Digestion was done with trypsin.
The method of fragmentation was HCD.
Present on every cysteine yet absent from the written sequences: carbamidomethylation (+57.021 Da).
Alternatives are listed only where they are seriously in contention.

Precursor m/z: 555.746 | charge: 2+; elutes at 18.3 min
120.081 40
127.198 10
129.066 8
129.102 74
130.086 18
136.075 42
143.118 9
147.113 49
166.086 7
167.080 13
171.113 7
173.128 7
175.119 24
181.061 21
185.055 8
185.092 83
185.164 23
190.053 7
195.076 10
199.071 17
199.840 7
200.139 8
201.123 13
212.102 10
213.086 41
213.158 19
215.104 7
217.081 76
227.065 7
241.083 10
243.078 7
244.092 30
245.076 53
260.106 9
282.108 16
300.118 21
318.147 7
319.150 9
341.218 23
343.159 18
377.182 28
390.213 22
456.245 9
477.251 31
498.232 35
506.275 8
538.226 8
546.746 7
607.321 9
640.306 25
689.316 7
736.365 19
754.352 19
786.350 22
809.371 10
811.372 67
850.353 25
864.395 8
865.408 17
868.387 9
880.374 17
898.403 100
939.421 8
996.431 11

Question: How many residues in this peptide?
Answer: It has 10 residues.

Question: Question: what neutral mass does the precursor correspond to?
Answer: 1109.477 Da; that is (m/z − 1.00728) times 2.

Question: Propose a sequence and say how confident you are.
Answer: DPSGNYSGWK
ID confidence: very high, 99%

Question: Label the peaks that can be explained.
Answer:
m/z 898.403: y8
m/z 185.092: a2
m/z 129.102: y1-H2O
m/z 811.372: y7
m/z 147.113: y1
m/z 136.075: immonium Y
m/z 213.086: b2
m/z 498.232: y9^2+
m/z 640.306: y5
m/z 390.213: y3
m/z 300.118: b3
m/z 754.352: y6
m/z 130.086: y1-NH3
m/z 282.108: b3-H2O
m/z 195.076: b2-H2O